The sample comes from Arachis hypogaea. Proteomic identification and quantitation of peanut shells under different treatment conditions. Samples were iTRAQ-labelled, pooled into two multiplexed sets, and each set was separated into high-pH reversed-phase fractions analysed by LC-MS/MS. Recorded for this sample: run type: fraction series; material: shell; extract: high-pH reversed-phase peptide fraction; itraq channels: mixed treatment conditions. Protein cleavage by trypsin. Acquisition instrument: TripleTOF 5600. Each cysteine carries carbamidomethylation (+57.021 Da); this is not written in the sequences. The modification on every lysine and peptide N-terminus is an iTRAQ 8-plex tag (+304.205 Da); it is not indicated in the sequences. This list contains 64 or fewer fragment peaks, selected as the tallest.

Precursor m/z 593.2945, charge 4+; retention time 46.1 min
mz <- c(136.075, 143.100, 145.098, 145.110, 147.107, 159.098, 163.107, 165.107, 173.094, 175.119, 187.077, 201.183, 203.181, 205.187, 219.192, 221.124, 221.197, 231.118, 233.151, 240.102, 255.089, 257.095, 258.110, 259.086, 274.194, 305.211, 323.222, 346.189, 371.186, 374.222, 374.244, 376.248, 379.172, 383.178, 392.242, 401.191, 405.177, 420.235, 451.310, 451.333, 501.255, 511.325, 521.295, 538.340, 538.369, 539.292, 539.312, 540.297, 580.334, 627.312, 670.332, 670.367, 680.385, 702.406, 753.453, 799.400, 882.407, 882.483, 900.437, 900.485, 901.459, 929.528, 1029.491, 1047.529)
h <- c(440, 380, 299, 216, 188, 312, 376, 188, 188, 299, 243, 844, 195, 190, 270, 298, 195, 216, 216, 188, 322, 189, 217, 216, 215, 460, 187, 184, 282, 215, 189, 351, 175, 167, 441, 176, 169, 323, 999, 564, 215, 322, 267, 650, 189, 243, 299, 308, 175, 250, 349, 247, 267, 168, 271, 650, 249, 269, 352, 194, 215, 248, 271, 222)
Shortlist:
1. SFMETFQEIAESQSK	0.99
Mods: only the fixed ones
Chemical formula: C90[13C]14H164N24[15N]2O34S
Calculated mass: 2369.2034 Da
Mass error: -23.0 ppm
Intensity explained: 30%
Bond coverage: 9 of 14
Neutral mass: 2369.149 Da
Residues whose order the peaks leave open: M3-E4, Q7-A10, S12-Q13
Peak assignments:
305.211  intact tag
392.242  b1
405.177  int. FQE
451.310  y1
511.325  a2
521.295  b2-H2O
538.340  y2
539.312  b2
753.453  y4
799.400  b4
882.483  y5
900.437  b5
1029.491  b6-H2O
1047.529  b6